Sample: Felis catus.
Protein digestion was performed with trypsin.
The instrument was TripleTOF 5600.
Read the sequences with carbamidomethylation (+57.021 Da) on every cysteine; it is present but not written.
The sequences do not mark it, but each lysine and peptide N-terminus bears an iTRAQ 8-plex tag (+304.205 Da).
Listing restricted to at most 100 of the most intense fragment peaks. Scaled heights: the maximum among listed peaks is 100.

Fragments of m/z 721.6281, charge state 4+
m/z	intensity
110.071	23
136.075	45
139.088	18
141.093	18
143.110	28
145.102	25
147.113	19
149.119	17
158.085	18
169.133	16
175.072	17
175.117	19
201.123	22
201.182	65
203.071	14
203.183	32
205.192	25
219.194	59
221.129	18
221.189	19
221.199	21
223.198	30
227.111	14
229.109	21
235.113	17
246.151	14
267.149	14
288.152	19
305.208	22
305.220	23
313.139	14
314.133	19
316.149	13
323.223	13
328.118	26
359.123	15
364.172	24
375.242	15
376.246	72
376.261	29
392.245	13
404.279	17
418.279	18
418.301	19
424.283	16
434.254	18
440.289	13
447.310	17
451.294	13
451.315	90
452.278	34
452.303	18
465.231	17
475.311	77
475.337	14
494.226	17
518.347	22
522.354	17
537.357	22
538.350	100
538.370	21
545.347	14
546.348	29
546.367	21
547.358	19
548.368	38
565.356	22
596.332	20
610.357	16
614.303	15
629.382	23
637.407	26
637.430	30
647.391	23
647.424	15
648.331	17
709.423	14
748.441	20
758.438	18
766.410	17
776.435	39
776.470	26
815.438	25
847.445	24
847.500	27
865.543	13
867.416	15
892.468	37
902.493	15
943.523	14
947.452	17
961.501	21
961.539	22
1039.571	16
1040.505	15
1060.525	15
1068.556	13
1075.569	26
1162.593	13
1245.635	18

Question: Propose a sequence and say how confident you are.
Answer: AVATEANNSTFFSISSSDLVSK (confident)

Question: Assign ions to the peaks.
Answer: 451.315 = y(1) | 538.350 = y(2) | 637.430 = y(3) | 865.543 = y(5) | 1039.571 = y(7) | 376.246 = b(1) | 475.311 = b(2) | 546.348 = b(3) | 647.391 = b(4) | 776.435 = b(5) | 961.539 = b(7) | 1075.569 = b(8) | 1162.593 = b(9) | 847.500 = y(5)-H2O | 629.382 = b(4)-H2O | 758.438 = b(5)-H2O | 943.523 = b(7)-H2O | 1245.635 = b(10)-H2O | 518.347 = a(3) | 748.441 = a(5) | 288.152 = int(SIS) | 316.149 = int(SDL)

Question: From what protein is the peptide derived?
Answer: vesicle-fusing ATPase (VPS4B, A0ABI7X8V3), residues 249 to 270.